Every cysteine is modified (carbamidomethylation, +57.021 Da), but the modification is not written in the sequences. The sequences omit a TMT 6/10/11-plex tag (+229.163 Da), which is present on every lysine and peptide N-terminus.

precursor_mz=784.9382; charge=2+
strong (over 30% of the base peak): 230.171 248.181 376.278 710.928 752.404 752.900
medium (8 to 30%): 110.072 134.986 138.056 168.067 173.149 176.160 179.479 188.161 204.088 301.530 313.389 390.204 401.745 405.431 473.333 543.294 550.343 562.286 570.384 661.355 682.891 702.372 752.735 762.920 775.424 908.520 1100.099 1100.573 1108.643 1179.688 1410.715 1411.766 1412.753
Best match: CATVTSAVSSK
Probability: 99%
Modified residues: only the fixed ones | Chemical formula: C60[13C]8H119N15[15N]2O22S | Calculated mass: 1567.8645 Da | Backbone bonds with an ion: 6 of 10 | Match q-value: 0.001 | Measured neutral mass: 1567.862 Da
Assigned peaks:
y1+: 376.278
y3+: 550.343
y7+: 908.520
y9+: 1108.643
y10+: 1179.688
b1+: 390.204
b3+: 562.286
b4+: 661.355
cleaved tag: 230.171

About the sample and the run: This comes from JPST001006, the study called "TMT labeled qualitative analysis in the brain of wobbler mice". The origin of the sample is Mus musculus. Experimental condition: material: brain; tmt mix: wobbler and wild type; fraction: 12. Peptides were generated by digestion with trypsin. The spectra were recorded on Q Exactive.